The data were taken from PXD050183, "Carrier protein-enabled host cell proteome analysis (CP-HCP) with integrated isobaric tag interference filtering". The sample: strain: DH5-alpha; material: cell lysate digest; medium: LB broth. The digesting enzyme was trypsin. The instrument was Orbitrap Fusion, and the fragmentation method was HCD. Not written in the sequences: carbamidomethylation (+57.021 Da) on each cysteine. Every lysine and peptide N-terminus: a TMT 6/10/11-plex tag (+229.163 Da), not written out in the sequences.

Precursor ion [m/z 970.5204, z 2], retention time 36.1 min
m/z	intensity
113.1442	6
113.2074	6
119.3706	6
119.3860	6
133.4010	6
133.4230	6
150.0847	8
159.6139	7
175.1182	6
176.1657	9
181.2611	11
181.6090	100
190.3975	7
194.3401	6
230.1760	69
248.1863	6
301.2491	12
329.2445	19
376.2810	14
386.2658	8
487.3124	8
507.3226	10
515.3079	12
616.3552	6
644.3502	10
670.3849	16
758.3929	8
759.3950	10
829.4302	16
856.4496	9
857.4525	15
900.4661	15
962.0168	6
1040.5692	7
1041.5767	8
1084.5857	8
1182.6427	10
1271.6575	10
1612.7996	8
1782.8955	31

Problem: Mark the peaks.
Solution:
376.28  y1
507.32  y2
670.38  y3
856.45  y5
1040.57  y7
1182.64  y9
329.24  b1
386.27  b2
515.31  b3
644.35  b4
758.39  b5
829.43  b6
900.47  b7
1084.59  b9
301.25  a1
487.31  a3
616.36  a4
962.02  prec-NH3^2
1041.58  y7 isotope

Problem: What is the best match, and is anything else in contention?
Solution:
#1 VGEENAAALGEYMK - 99%

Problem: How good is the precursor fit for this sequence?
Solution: theoretical_mz=970.5136; error=+7.0 ppm.